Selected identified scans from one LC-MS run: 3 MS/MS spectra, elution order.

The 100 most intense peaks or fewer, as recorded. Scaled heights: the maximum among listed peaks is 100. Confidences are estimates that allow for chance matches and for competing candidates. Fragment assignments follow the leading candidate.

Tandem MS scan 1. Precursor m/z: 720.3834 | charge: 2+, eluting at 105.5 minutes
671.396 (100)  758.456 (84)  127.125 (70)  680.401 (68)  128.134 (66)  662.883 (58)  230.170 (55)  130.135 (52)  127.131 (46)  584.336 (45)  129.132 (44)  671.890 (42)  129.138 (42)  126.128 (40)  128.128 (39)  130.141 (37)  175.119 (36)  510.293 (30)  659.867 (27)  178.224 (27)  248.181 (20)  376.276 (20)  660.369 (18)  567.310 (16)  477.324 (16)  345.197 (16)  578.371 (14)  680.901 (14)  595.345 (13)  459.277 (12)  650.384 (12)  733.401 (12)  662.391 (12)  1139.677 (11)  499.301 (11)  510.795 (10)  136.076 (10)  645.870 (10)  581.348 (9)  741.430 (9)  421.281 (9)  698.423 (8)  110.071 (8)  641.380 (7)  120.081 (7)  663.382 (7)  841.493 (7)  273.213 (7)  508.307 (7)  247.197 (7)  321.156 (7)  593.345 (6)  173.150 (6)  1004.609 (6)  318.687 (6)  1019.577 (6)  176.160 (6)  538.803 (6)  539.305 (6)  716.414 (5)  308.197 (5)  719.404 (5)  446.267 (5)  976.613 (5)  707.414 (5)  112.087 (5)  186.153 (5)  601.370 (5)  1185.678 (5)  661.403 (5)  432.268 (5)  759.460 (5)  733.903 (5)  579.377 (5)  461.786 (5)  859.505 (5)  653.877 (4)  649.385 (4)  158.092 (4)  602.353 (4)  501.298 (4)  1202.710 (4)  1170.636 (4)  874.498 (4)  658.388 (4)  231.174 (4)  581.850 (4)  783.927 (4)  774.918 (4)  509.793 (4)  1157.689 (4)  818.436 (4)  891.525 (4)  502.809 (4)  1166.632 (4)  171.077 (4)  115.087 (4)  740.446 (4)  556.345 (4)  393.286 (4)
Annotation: immonium R-NH3 112.087, tag reporter 126.128, tag reporter 127.125, tag reporter 127.131, tag reporter 128.128, tag reporter 128.134, tag reporter 129.132, tag reporter 129.138, tag reporter 130.135, tag reporter 130.141, immonium Y 136.076, y1-NH3 158.092, y1 175.119, whole tag 230.170, whole tag 13C 231.174, internal PPL 308.197, y2-NH3 321.156, b1 345.197, internal PPLL 421.281, b6-H3PO4 2+ 446.267, y8-H3PO4 2+ 499.301, b2 501.298, b7-H3PO4 2+ 502.809, b3-H3PO4 584.336, y5 661.403, parent-H3PO4 2+ 671.396, y6-NH3 741.430, y6 758.456, y6 13C 759.460, y7-H3PO4 841.493, b6-H3PO4 891.525, b7-H3PO4 1004.609
Peptide: [+229.1629]-DRT[+79.9663]PPLLYR - 99%
Modified residues: a TMT 6/10/11-plex tag on the N-terminus and phosphorylation on T3
Error: -1.0 ppm
Taxon: Mus musculus

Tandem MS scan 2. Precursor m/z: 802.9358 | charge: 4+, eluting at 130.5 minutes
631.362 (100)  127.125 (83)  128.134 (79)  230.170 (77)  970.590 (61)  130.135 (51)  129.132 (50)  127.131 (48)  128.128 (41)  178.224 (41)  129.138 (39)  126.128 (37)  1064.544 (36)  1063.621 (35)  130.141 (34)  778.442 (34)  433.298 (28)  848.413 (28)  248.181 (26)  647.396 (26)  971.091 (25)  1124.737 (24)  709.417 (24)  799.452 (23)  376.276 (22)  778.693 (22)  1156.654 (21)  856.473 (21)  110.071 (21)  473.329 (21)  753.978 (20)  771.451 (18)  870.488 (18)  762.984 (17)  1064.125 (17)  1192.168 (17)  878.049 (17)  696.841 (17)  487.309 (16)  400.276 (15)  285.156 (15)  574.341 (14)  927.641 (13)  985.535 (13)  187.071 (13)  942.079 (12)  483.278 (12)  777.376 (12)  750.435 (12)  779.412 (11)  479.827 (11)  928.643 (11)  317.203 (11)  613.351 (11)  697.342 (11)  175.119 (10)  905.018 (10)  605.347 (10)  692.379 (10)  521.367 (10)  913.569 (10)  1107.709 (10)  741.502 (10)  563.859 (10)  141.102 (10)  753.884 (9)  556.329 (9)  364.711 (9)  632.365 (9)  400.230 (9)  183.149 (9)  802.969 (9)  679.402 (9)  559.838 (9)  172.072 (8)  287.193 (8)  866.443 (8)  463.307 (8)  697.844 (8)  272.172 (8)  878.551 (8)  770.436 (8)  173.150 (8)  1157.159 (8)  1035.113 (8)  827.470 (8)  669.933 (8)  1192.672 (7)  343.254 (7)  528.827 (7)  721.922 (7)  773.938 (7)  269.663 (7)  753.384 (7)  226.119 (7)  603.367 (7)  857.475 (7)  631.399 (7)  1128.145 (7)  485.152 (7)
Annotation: tag reporter 126.128, tag reporter 127.125, tag reporter 127.131, tag reporter 128.128, tag reporter 128.134, tag reporter 129.132, tag reporter 129.138, tag reporter 130.135, tag reporter 130.141, y1 175.119, internal GPA 226.119, whole tag 230.170, b1 287.193, b2 400.276, b3 487.309, b4-H2O 556.329, b4 574.341, a5 603.367, b5-H2O 613.351, b5 631.362, b5 13C 632.365, y9-H3PO4 2+ 741.502, parent-H3PO4 4+ 778.442, parent-H3PO4 4+ 13C 778.693, b7 799.452, b8 856.473, b8 13C 857.475, y12-H3PO4 2+ 878.049, y12-H3PO4 2+ 13C 878.551, y13-H3PO4 2+ 913.569, y14-H3PO4 2+ 942.079, y15-H3PO4 2+ 970.590, y15-H3PO4 2+ 13C 971.091, y16-H3PO4 2+ 1035.113, y17-H3PO4 2+ 1063.621, y17-H3PO4 2+ 13C 1064.125, y8-H3PO4 1124.737, y18-H3PO4 2+ 1128.145, y19-H3PO4 2+ 1156.654, y19-H3PO4 2+ 13C 1157.159, y20-H3PO4 2+ 1192.168, y20-H3PO4 2+ 13C 1192.672
Peptide: [+229.1629]-GLSSGPAGEGEGGAGSEK[+229.1629]PTVLK[+229.1629]LS[+79.9663]R - 90%; [+229.1629]-GLSSGPAGEGEGGAGSEK[+229.1629]PT[+79.9663]VLK[+229.1629]LSR - 10%
Same sequence; the site is what is uncertain.
Modified residues: a TMT 6/10/11-plex tag on the N-terminus, a TMT 6/10/11-plex tag on K18, a TMT 6/10/11-plex tag on K23 and phosphorylation on S25
Error: +1.0 ppm
Taxon: Mus musculus

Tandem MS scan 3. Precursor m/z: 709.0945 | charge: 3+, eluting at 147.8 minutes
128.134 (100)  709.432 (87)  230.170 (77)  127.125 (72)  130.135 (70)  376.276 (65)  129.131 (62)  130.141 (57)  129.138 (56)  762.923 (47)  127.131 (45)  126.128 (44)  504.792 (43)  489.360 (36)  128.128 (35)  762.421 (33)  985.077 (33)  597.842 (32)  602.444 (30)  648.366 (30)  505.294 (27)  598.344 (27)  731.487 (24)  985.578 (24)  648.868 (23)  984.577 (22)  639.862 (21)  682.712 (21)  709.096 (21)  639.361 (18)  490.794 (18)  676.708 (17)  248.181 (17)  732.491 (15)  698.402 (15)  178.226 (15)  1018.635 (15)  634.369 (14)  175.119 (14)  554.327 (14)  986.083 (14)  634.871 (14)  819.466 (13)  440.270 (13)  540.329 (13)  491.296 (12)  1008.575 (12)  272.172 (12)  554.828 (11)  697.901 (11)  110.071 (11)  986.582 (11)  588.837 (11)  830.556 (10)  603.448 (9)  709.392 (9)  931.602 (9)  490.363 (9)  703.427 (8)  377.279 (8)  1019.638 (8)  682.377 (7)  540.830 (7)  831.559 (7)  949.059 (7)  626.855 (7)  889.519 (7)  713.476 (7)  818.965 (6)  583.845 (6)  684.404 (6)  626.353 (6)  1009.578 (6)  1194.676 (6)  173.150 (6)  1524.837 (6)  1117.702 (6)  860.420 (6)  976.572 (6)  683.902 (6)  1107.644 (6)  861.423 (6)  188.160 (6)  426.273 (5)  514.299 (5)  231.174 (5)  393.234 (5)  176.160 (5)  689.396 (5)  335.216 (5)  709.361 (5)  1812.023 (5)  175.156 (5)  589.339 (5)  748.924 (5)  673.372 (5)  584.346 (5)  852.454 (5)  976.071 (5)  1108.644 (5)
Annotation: tag reporter 126.128, tag reporter 127.125, tag reporter 127.131, tag reporter 128.128, tag reporter 128.134, tag reporter 129.131, tag reporter 129.138, tag reporter 130.135, tag reporter 130.141, whole tag 230.170, whole tag 13C 231.174, y1 376.276, y1 13C 377.279, b1 393.234, b3 2+ 440.270, y2 489.360, y2 13C 490.363, b4 2+ 504.792, b4 2+ 13C 505.294, b5 2+ 554.327, b5 2+ 13C 554.828, b6-H2O 2+ 588.837, b6-H2O 2+ 13C 589.339, b6 2+ 597.842, b6 2+ 13C 598.344, y3 602.444, y3 13C 603.448, b7-H2O 2+ 639.361, b7-H2O 2+ 13C 639.862, b7 2+ 648.366, b7 2+ 13C 648.868, b8 2+ 697.901, b8 2+ 13C 698.402, parent 3+ 709.096, y4-H2O 713.476, y4 731.487, y4 13C 732.491, b9 2+ 762.421, b9 2+ 13C 762.923, b10 2+ 818.965, y5 830.556, y5 13C 831.559, y6 931.602, b4 1008.575, b4 13C 1009.578, y7 1018.635, y7 13C 1019.638, b5 1107.644, b5 13C 1108.644, y8 1117.702, b6 1194.676
Peptide: [+229.1629]-YK[+229.1629]EEVSTVELIK[+229.1629] - 99%
Modified residues: a TMT 6/10/11-plex tag on the N-terminus, a TMT 6/10/11-plex tag on K2 and a TMT 6/10/11-plex tag on K12
Error: -1.6 ppm
Taxon: Mus musculus

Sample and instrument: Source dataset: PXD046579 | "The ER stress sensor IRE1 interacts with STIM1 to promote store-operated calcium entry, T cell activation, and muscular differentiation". Source species: Mus musculus. Phosphoproteomic comparison of IRE1 knockout mouse embryonic fibroblasts with knockout cells re-expressing HA-tagged IRE1, grown in 25 mM glucose medium. Biological replicates of both genotypes were TMT-labelled, pooled and analysed in a single multiplexed run after phosphopeptide enrichment. Conditions of this sample: strain: mouse embryonic fibroblasts; material: cells; medium: 25 mM glucose medium; extract: Fe-NTA phosphopeptide enrichment; mixed genotypes: IRE1 knockout and IRE1 knockout with IRE1-HA re-expression. Protein digestion was performed with trypsin. The spectra come from Orbitrap Fusion Lumos, and fragmentation was by HCD.